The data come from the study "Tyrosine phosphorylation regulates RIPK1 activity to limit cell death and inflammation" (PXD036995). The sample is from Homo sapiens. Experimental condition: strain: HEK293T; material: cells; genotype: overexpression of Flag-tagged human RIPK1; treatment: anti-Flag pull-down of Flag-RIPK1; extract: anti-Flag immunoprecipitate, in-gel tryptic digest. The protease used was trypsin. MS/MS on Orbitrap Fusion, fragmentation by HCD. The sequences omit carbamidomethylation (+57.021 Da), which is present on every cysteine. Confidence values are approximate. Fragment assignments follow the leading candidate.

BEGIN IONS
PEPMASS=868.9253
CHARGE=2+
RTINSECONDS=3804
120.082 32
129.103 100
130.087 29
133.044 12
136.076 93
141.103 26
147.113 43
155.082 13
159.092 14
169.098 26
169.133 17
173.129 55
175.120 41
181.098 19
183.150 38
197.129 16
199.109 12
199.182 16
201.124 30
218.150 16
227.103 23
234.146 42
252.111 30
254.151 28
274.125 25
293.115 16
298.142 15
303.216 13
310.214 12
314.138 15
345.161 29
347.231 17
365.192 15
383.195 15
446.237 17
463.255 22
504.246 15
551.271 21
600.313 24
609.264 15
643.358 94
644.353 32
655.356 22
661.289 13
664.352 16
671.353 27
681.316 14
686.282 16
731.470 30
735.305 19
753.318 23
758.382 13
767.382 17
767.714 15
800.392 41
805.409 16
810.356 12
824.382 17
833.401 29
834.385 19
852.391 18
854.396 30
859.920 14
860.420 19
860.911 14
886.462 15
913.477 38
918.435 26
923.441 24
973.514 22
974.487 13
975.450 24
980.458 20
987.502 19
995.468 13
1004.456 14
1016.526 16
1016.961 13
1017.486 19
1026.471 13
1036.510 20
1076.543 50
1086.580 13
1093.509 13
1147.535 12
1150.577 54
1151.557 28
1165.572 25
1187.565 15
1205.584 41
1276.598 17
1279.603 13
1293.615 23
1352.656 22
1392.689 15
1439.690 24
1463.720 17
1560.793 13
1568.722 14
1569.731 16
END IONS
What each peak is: 147.113 [y_1], 681.316 [y_5], 810.356 [y_6], 923.441 [y_7], 1036.510 [y_8], 1165.572 [y_9], 1293.615 [y_10], 1392.689 [y_11], 1463.720 [y_12], 274.125 [b_2], 345.161 [b_3], 129.103 [y_1-H2O], 130.087 [y_1-NH3], 1147.535 [y_9-H2O], 1276.598 [y_10-NH3], 859.920 [precursor-H2O^2], 860.420 [precursor-NH3^2], 133.044 [C(cam) immonium]
Top hit: ICAVQEIIEDCMKK 90%
Modified residues: only the fixed ones | Chemical formula: C72H125N19O24S3 | Monoisotopic mass: 1735.8307 Da | Matched intensity: 19% | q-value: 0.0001 | Taxon: Homo sapiens | Measured neutral mass: 1735.836 Da | Residues whose order the peaks leave open: I1-C2, D10-K13